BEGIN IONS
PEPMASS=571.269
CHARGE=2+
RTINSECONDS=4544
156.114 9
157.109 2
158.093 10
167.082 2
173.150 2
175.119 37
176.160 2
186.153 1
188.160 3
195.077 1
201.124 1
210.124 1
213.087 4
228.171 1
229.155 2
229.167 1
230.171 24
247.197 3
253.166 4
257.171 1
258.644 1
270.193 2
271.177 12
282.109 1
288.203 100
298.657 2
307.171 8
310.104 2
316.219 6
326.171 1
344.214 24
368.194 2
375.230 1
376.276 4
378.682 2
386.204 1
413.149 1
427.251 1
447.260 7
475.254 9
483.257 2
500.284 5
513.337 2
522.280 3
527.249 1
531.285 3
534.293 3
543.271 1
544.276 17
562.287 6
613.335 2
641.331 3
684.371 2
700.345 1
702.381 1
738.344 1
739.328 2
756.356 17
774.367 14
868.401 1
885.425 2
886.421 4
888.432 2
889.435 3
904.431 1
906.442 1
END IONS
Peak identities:
157.109 → y1-H2O
158.093 → y1-NH3
175.119 → y1
213.087 → internal PD
230.171 → intact tag
270.193 → y2-H2O
271.177 → y2-NH3
288.203 → y2
316.219 → a1
326.171 → internal PDL
344.214 → b1
386.204 → y3-NH3
447.260 → a2
475.254 → b2
483.257 → y4-NH3
500.284 → y4
522.280 → parent-H3PO4²⁺
544.276 → b3-H3PO4
641.331 → b4-H3PO4
700.345 → y6-H3PO4
756.356 → b5-H3PO4
Possible sequences:
* [+229.1629]-NMS[+79.9663]PDLR: 0.99
Mods: a TMT 6/10/11-plex tag on the N-terminus and phosphorylation on S3 | Formula: C41[13C]4H78N12[15N]O17PS | Calculated monoisotopic mass: 1140.5202 Da | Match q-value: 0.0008 | Organism: Mus musculus | Observed mass: 1140.523 Da | Stretches of unproven order: P4-D5

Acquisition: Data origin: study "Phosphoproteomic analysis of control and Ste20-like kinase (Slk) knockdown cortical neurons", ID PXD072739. Source organism: Mus musculus. Conditions of this sample: material: cultured cortical neurons; time: 14-15 days in vitro; medium: Basal Medium Eagle with B-27, FBS, glucose, L-glutamine; extract: phosphopeptide enrichment; mixed conditions: control vector (channels 126-128C) and Slk knockdown shRNA (channels 129N-131). The protease here was trypsin. For these measurements the instrument was Q Exactive and fragmentation was done by HCD.